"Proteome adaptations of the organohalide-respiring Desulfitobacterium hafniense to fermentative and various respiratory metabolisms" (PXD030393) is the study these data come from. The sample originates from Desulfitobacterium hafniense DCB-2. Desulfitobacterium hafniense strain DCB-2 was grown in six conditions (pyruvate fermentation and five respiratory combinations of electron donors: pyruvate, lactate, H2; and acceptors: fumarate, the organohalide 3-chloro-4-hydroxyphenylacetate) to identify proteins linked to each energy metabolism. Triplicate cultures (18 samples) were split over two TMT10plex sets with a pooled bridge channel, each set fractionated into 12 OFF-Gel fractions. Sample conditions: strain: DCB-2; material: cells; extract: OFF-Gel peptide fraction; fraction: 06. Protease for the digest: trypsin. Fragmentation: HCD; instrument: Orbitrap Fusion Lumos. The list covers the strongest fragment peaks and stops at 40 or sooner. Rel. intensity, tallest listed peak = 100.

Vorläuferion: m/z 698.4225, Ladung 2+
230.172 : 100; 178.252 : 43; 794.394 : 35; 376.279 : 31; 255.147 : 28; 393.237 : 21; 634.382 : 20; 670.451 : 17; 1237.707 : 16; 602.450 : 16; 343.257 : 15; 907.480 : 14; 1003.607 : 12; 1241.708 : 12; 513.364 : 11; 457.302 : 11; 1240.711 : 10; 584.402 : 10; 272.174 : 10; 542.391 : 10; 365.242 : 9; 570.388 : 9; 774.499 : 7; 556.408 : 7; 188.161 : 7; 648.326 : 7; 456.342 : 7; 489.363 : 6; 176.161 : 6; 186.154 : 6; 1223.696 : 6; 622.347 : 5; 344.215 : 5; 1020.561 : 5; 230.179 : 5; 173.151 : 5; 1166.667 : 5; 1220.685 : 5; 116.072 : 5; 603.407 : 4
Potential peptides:
1. [TMT6plex]-YTQGDLIK[TMT6plex] | confident
Molecular formula: C58[13C]8H108N12[15N]2O18 | Calculated monoisotopic mass: 1394.8175 Da | Bond coverage: 5 of 7 | From protein: DNA topoisomerase (Dhaf_3236, B8G1K2) | Residues: 500-507 | Protein's organism: Desulfitobacterium hafniense
Peak labels:
376.279 → y1
489.363 → y2
602.450 → y3
774.499 → y5
1003.607 → y7
393.237 → b1
622.347 → b3
794.394 → b5
907.480 → b6
1020.561 → b7
365.242 → a1
230.172 → tag ion